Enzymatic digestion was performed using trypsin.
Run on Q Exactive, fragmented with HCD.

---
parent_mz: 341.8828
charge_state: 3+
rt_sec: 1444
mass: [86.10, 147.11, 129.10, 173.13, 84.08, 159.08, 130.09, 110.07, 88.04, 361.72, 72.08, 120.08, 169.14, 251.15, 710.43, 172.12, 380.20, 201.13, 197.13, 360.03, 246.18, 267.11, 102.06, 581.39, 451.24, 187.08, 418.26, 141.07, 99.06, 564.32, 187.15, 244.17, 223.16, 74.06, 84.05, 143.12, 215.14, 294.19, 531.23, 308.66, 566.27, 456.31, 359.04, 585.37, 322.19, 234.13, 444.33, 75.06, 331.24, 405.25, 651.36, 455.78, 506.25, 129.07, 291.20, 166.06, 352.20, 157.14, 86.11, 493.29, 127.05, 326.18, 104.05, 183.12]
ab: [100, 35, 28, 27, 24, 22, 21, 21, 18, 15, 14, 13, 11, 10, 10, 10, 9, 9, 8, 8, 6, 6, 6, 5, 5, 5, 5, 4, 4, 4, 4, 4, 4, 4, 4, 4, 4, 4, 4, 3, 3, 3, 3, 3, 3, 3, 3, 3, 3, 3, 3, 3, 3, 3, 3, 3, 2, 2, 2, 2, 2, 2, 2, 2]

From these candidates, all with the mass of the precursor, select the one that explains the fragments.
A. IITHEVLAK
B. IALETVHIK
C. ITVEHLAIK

Which one? C, ITVEHLAIK. Matched b and y ion counts: 3 for A, 2 for B and 8 for C.

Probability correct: 99%
Fragment assignments:
imm(V)	72.08
y1++	74.06
imm(E-H2O)	84.05
imm(K-NH3)	84.08
imm(L/I)	86.10
imm(E)	102.06
imm(H)	110.07
y1-H2O+	129.10
y1-NH3+	130.09
y1+	147.11
int. TV-CO	173.13
int. TV-H2O	183.12
a2+	187.15
b2-H2O+	197.13
int. TV	201.13
b2+	215.14
int. HL-CO	223.16
int. HL	251.15
int. EH	267.11
y5++	291.20
int. HLA	322.19
y3+	331.24
int. EHL	380.20
y7++	405.25
y4+	444.33
int. EHLA	451.24
y8++	455.78
y5+	581.39
y6+	710.43